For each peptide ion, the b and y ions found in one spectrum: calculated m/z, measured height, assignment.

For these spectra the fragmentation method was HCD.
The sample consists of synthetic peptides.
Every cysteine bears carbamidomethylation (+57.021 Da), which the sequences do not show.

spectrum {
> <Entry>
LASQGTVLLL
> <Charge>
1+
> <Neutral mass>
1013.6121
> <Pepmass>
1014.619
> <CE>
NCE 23
358.270;0.01 y3
400.219;0.02 b4
457.241;0.02 b5
558.288;0.10 b6
558.386;0.01 y5
615.408;0.04 y6
657.357;0.61 b7
743.466;0.06 y7
770.441;0.88 b8
830.498;0.11 y8
883.525;1.00 b9
901.535;0.02 y9
}

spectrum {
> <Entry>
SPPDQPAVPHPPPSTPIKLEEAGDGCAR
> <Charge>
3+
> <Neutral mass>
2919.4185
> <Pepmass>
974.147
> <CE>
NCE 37
175.119;0.18 y1
185.092;0.50 b2
246.156;0.05 y2
282.145;0.07 b3
397.172;0.10 b4
463.208;0.91 y4
525.230;0.25 b5
578.235;0.04 y5
603.283;0.12 y11 2+
635.257;0.15 y6
708.351;0.10 y13 2+
792.389;0.14 b8
802.391;0.04 y15 2+
835.336;0.28 y8
850.917;0.21 y16 2+
899.444;0.77 y17 2+
947.970;1.00 y18 2+
964.379;0.33 y9
1026.500;0.10 b10
1065.026;0.07 y20 2+
1077.463;0.38 y10
1198.605;0.07 y23 2+
1205.558;0.20 y11
1318.642;0.06 y12
1368.674;0.09 y26 2+
1415.695;0.29 y13
1603.774;0.06 y15
1700.827;0.16 y16
1797.880;0.11 y17
1894.933;0.20 y18
}

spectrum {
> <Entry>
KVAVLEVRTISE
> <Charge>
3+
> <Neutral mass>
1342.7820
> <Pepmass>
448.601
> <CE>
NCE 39
148.060;1.00 y1
228.171;0.11 b2
235.092;0.48 y2
299.208;0.11 b3
398.276;0.28 b4
448.290;0.10 b8 2+
498.814;0.09 b9 2+
511.360;0.10 b5
605.325;0.11 y5
640.403;0.06 b6
704.394;0.18 y6
739.471;0.02 b7
833.436;0.10 y7
996.620;0.01 b9
}

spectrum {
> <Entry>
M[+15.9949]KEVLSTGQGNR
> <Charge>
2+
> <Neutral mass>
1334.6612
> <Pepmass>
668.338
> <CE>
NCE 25
276.138;0.67 b2
405.180;0.67 b3
504.249;0.67 b4
617.333;0.67 b5
719.343;1.00 y7
832.427;1.00 y8
931.496;1.00 y9
1060.538;1.00 y10
}

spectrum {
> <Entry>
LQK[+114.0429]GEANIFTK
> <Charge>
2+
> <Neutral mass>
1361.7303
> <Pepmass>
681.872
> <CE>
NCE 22
147.113;0.13 y1
242.150;0.50 b2
248.160;0.16 y2
395.229;0.26 y3
484.288;0.54 b3
508.313;0.08 y4
558.296;0.08 b9 2+
561.301;1.00 y9 2+
622.356;0.09 y5
625.330;0.47 y10 2+
670.352;0.15 b5
693.393;0.21 y6
822.436;0.14 y7
879.457;0.82 y8
968.516;0.23 b8
1115.584;0.12 b9
1121.595;0.98 y9
}

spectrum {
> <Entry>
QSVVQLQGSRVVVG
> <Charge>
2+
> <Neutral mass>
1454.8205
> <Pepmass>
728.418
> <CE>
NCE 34
175.108;0.13 y2
216.098;0.52 b2
315.166;0.64 b3
414.235;0.21 b4
529.346;0.06 y5
542.293;0.14 b5
616.378;0.09 y6
673.399;0.67 y7
783.436;0.08 b7
801.458;0.87 y8
914.542;0.98 y9
1042.600;1.00 y10
1141.669;0.95 y11
1240.737;0.24 y12
1327.769;0.09 y13
}

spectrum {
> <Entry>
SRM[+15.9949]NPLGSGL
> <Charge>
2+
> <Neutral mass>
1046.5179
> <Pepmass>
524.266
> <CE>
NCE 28
132.102;0.56 y1
189.123;0.70 y2
244.140;0.10 b2
276.155;0.23 y3
301.639;0.19 b5 2+
333.177;0.23 y4
358.181;0.08 b6 2+
386.692;0.11 b7 2+
391.176;0.02 b3
430.208;0.15 b8 2+
446.261;0.03 y5
458.719;0.12 b9 2+
505.219;0.56 b4
543.314;0.21 y6
602.271;0.04 b5
715.356;1.00 b6
772.377;0.47 b7
859.409;0.40 b8
916.431;0.37 b9
}

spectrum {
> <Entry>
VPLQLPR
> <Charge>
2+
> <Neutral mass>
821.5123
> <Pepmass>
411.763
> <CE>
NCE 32
175.119;0.07 y1
197.128;0.12 b2
272.172;0.16 y2
310.213;0.02 b3
313.703;0.02 y5 2+
362.229;0.84 y6 2+
385.256;0.27 y3
438.271;0.01 b4
513.314;1.00 y4
626.398;0.87 y5
723.451;0.45 y6
}

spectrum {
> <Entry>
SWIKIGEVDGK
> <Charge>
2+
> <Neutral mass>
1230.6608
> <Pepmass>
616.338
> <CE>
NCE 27
147.113;0.10 y1
204.134;0.49 y2
274.119;1.00 b2
319.161;0.11 y3
387.203;0.24 b3
418.230;0.11 y4
423.240;0.08 y8 2+
479.782;0.28 y9 2+
515.298;0.06 b4
547.272;0.04 y5
572.822;0.09 y10 2+
604.294;0.51 y6
628.382;0.24 b5
685.403;0.03 b6
717.378;0.55 y7
814.446;0.06 b7
845.473;0.65 y8
913.514;0.04 b8
958.557;0.44 y9
1028.541;0.28 b9
1085.563;0.04 b10
}

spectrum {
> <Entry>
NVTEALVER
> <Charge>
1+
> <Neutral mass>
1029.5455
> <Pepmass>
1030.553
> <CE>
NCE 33
175.119;1.00 y1
214.119;0.16 b2
304.162;0.11 y2
315.166;0.07 b3
403.230;0.17 y3
444.209;0.21 b4
515.246;0.66 b5
516.314;0.09 y4
587.351;0.72 y5
628.330;0.46 b6
727.398;0.22 b7
}